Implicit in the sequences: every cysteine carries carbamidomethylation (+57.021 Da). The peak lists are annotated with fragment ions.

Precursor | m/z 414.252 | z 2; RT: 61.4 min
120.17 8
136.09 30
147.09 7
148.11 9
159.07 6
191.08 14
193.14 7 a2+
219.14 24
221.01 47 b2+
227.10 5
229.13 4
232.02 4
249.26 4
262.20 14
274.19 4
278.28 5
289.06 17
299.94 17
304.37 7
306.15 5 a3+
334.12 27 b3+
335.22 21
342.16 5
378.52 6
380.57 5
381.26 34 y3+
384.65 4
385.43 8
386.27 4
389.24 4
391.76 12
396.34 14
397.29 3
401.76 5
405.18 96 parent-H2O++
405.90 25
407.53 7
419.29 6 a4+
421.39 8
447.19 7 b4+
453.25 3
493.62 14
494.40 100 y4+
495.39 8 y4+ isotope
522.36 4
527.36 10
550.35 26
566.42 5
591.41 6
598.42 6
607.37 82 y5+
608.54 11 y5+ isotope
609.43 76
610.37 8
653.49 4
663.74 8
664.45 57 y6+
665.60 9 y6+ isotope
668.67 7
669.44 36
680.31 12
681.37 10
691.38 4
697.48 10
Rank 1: YGIILDK(+6.02) (fairly high)
Modified residues: a heavy SILAC label on K7 | Elemental formula: C33[13C]6H64N8O11 | Backbone bonds with an ion: 4 of 6 | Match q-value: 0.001 | Protein: Alanine--tRNA ligase, mitochondrial (ALA1, P40825)

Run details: Source species: Saccharomyces cerevisiae. The sample was digested using trypsin. The experiment used LTQ Orbitrap as its mass spectrometer. Fragments were measured at unit resolution, so match them within 0.5 m/z.